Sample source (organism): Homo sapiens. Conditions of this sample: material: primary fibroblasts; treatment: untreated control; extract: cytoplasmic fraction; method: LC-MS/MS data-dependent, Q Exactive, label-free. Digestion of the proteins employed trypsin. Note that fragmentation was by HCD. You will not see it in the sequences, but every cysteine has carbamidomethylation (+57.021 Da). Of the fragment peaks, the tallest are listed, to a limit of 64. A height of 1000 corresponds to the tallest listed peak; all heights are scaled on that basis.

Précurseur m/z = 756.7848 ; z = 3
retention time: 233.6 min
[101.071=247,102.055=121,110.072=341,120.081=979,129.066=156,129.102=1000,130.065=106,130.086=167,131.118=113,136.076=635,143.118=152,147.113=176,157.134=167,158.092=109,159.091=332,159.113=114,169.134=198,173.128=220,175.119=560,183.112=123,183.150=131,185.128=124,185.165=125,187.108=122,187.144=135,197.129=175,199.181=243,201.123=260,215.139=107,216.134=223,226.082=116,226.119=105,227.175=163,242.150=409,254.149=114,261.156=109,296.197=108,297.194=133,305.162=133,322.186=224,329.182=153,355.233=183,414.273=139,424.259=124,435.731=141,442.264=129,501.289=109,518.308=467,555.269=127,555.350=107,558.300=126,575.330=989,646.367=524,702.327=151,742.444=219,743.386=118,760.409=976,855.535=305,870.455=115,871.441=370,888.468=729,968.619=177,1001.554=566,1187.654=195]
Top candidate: SKVVSLQLLLSVLQNAGPVFR
Assignment confidence: firm
Molecular formula: C104H178N28O28
Theoretical neutral mass: 2267.3365 Da
Species: Homo sapiens
Observed mass: 2267.333 Da
Order taken from the database: S1-K2, S5-Q7, S11-V12, P18-V19
Peak assignments:
y1	175.119
y2	322.186
y4	518.308
y5	575.330
y6	646.367
y7	760.409
y8	888.468
y9	1001.554
y11	1187.654
b2	216.134
b4	414.273
b7	742.444
b8	855.535
b9	968.619
y1-NH3	158.092
y2-NH3	305.162
y5-NH3	558.300
y7-NH3	743.386
y8-NH3	871.441
b3-H2O	297.194
b5-H2O^2+	242.150
int(AG)	129.066
int(VS-CO)	159.113
int(PV-CO)	169.134
int(SL-CO)	173.128
int(SL-H2O)	183.112
int(VS)	187.108
int(PV)	197.129
int(LL-CO)	199.181
int(SL)	201.123
int(AGP)	226.119
int(LL)	227.175
int(GPV)	254.149
int(SLQ)	329.182
int(LQL)	355.233
int(SLQL)	442.264
imm. Q	101.071
imm. F	120.081